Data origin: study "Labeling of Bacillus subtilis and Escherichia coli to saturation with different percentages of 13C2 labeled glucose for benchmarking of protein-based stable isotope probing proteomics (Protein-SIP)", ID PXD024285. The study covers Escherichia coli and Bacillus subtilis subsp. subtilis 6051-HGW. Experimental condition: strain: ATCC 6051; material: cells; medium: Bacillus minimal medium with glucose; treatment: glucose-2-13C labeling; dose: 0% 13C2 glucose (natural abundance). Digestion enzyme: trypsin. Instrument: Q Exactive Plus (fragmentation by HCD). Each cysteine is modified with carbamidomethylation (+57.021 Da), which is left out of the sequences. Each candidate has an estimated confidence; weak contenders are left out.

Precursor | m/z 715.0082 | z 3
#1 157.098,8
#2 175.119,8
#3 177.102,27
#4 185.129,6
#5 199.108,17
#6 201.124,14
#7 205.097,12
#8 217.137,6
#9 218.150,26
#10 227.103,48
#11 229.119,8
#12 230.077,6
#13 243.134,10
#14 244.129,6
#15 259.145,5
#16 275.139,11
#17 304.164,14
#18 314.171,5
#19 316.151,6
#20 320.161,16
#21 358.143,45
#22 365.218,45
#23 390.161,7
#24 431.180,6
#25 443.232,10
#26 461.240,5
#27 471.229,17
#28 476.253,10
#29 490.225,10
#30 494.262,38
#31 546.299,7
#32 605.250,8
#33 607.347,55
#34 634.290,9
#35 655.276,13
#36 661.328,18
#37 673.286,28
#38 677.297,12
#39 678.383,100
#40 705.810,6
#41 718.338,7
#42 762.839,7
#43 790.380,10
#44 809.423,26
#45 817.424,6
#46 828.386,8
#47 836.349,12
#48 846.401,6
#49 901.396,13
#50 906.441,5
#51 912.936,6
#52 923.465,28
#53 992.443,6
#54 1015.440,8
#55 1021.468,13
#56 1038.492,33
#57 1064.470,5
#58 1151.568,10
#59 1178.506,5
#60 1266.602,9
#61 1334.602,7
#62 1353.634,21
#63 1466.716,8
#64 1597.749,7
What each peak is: b2 at 157.098; internal AL at 185.129; internal PE-CO at 199.108; y2-NH3 at 201.124; y2 at 218.150; internal PE at 227.103; internal DL at 229.119; internal DN at 230.077; internal LE at 243.134; internal ALE at 314.171; internal LSD at 316.151; b3 at 320.161; internal PEM at 358.143; y3 at 365.218; internal SDLD at 431.180; internal ALEF at 461.240; internal PEML at 471.229; y4-H2O at 476.253; y4 at 494.262; y5 at 607.347; internal PEMLSD at 673.286; b6 at 677.297; y6 at 678.383; b7 at 790.380; y7 at 809.423; y8-NH3 at 906.441; y8 at 923.465; b9 at 992.443; y9-NH3 at 1021.468; y9 at 1038.492; y10 at 1151.568; y11 at 1266.602; b12 at 1334.602; y12 at 1353.634; y13 at 1466.716; y14 at 1597.749
Match: GVYPEMLSDLDNMALEFAK
Reliability: 99%
PTMs: none | Precursor mass error: +0.7 ppm | Explained intensity: 73% | Protein: Flagellar hook-associated protein 1 (flgK, P39810) | Position in protein: 319-337 | Organism: Bacillus subtilis | Residues whose order the peaks leave open: G1-V2, P4-E5, A18-K19